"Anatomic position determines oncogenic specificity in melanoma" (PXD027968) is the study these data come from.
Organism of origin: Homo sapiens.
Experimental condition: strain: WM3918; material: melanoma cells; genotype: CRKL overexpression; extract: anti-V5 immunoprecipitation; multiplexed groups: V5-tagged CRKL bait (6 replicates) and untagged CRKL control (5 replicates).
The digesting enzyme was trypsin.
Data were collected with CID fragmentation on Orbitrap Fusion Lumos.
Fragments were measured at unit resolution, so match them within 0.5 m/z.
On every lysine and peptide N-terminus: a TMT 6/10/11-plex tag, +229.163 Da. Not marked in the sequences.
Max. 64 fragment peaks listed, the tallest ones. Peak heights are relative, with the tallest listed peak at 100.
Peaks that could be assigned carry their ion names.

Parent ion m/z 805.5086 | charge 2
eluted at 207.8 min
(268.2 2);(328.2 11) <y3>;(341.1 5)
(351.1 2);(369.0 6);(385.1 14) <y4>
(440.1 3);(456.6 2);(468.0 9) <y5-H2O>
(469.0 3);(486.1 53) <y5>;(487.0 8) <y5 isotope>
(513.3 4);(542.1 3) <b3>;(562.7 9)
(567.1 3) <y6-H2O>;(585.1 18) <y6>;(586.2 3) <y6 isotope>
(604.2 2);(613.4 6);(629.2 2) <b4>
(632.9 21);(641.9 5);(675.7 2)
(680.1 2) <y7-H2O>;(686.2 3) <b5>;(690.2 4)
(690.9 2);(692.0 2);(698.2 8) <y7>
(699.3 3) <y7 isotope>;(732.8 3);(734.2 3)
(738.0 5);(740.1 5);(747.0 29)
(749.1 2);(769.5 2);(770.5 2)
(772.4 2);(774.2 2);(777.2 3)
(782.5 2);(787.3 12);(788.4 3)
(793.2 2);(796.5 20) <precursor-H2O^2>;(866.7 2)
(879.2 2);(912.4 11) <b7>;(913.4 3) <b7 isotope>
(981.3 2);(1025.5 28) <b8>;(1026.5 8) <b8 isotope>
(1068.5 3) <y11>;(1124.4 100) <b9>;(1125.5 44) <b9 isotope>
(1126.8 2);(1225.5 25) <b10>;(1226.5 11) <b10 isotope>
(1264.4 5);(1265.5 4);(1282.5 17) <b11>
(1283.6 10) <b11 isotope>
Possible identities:
* QLASGLLLVTGPLV, probability 0.99
Modifications: only the fixed ones
Elemental formula: C72[13C]4H133N16[15N]O20
Theoretical neutral mass: 1609.0017 Da
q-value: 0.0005
Protein's organism: Homo sapiens
Cleavage: one end was not made by the enzyme
Order taken from the database: Q1-A3, P12-V14